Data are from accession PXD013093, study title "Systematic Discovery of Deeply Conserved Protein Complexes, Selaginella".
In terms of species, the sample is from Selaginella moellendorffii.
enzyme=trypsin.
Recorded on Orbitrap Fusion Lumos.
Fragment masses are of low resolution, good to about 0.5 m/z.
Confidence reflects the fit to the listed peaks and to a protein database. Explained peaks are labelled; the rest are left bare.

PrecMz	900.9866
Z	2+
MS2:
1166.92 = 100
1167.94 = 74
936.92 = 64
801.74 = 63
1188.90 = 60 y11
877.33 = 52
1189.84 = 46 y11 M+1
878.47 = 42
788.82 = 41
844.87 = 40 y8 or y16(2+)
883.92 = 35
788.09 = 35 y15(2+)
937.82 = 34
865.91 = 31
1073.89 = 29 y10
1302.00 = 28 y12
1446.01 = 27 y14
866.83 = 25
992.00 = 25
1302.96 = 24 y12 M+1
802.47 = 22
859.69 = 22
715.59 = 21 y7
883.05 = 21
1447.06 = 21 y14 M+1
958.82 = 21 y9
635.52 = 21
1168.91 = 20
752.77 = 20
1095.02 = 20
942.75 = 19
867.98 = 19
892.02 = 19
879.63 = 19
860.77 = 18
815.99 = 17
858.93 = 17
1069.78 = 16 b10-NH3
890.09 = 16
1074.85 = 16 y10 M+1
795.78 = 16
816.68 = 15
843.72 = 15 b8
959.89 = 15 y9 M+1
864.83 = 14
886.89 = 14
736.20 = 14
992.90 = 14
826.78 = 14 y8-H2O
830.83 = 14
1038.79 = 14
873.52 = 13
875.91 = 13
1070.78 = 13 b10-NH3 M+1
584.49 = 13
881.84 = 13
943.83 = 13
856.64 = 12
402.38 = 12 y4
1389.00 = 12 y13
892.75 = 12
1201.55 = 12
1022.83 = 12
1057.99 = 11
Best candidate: LLEGSLDDNESLLAALK (confidence 0.99)
Modified residues: none
Bond coverage: 9 of 16
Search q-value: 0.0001
Taxon: Selaginella moellendorffii
Neutral mass: 1799.959 Da
Stretches of unproven order: N9-E10, S11-L13, A14-K17